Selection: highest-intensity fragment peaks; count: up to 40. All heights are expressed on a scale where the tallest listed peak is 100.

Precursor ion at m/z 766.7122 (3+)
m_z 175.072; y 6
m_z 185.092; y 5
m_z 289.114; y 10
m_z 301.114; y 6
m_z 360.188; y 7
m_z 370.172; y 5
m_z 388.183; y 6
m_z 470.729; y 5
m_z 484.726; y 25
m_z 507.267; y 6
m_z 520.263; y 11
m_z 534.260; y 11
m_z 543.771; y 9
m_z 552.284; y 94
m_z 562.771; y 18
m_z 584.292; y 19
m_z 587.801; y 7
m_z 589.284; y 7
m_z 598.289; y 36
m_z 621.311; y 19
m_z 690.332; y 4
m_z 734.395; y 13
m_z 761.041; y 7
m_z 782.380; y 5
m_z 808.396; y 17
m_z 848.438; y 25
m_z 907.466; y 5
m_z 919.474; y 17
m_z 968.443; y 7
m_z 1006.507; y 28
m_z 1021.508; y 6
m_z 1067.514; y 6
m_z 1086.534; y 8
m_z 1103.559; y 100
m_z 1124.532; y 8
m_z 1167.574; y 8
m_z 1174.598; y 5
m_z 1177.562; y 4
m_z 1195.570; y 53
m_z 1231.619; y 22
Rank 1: SSNVKEHGEVGAPSANLNNAFR
Certainty: 99%
Could also be: nothing close
Assigned peaks: 175.07 b2 | 185.09 int PS | 289.11 b3 | 360.19 a4 | 370.17 b4-H2O | 388.18 b4 | 484.73 b9^2+ | 507.27 y4 | 534.26 b10^2+ | 543.77 y10-NH3^2+ | 552.28 y10^2+ | 562.77 b11^2+ | 587.80 y11^2+ | 589.28 b12-H2O^2+ | 598.29 b12^2+ | 621.31 y5 | 690.33 b14^2+ | 734.40 y6 | 761.04 parent-NH3^3+ | 782.38 b7 | 848.44 y7 | 919.47 y8 | 968.44 b9 | 1006.51 y9 | 1067.51 b10 | 1086.53 y10-NH3 | 1103.56 y10 | 1124.53 b11 | 1167.57 a12 | 1174.60 y11 | 1177.56 b12-H2O | 1195.57 b12 | 1231.62 y12

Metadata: The sample under study is from Drosophila melanogaster. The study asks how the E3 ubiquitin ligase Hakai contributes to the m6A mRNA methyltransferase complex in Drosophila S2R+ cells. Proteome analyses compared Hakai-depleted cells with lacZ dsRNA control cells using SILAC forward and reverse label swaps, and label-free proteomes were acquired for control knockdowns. Sample conditions: strain: S2R+; material: cells; genotype: control knockdown (lacZ dsRNA). Proteins were subjected to digestion with trypsin. Data were collected with HCD fragmentation on Q Exactive Plus.